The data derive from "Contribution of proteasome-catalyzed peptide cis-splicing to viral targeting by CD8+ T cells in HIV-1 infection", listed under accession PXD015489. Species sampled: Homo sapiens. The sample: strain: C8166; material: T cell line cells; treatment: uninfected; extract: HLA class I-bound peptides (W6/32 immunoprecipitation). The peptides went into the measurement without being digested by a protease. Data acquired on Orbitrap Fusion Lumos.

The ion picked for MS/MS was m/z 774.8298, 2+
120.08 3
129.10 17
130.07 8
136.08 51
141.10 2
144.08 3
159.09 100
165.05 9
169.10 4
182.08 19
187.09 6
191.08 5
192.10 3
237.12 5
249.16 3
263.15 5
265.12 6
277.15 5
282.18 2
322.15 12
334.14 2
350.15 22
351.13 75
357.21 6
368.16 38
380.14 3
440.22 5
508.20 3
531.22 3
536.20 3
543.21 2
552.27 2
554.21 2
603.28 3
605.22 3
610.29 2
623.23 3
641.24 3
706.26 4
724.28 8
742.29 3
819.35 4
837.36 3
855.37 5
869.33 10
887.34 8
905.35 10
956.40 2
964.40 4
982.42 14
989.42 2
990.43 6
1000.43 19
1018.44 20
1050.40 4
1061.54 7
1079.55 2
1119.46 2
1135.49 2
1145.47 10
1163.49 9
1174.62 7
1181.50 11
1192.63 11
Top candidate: YTDSSSTYLYWY, confident
PTMs: none; Calculated monoisotopic mass: 1547.6456 Da; Precursor error: -0.4 ppm; Intensity explained: 56%; Cleavages seen: 9 of 11; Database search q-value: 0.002; Precursor neutral mass: 1547.645 Da; Order not shown by the fragments: Y1-T2
Peak labels: 136.08 (immonium Y); 159.09 (immonium W); 182.08 (y1); 237.12 (a2); 249.16 (internal YL-CO); 265.12 (b2); 277.15 (internal YL); 350.15 (y2-H2O); 368.16 (y2); 380.14 (b3); 440.22 (internal YLY); 531.22 (y3); 536.20 (b5-H2O); 554.21 (b5); 623.23 (b6-H2O); 641.24 (b6); 724.28 (b7-H2O); 742.29 (b7); 887.34 (b8-H2O); 905.35 (b8); 1000.43 (b9-H2O); 1018.44 (b9); 1163.49 (b10-H2O); 1181.50 (b10)